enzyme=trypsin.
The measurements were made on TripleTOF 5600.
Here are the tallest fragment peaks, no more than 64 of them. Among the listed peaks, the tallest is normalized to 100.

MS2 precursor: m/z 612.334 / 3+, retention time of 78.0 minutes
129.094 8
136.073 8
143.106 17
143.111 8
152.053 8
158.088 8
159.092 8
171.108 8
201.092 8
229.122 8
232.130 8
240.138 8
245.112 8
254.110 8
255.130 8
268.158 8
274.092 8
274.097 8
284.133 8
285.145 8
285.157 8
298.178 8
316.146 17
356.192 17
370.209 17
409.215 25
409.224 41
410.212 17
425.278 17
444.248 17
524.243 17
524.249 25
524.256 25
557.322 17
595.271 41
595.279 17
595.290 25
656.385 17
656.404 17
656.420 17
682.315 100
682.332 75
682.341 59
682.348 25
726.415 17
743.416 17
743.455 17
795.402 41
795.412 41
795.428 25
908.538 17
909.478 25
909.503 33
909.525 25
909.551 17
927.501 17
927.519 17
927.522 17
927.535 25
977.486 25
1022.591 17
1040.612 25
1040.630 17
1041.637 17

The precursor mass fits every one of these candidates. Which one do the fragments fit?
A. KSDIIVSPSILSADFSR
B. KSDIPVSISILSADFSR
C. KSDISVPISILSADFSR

Select A (KSDIIVSPSILSADFSR). b and y ions that find a matching peak: 12 for A, 9 for B and 9 for C.

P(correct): 99%
Peak labels:
* 254.110 = y4-NH3^2+
* 298.178 = PSI internal
* 409.224 = y3
* 444.248 = b4
* 524.249 = y4
* 557.322 = b5
* 595.279 = y5
* 656.385 = b13^2+
* 656.404 = b6
* 682.315 = y6
* 726.415 = b7-NH3
* 743.416 = b7
* 795.402 = y7
* 909.503 = b9-H2O
* 927.519 = b9
* 977.486 = y9-H2O
* 1022.591 = b10-H2O
* 1040.612 = b10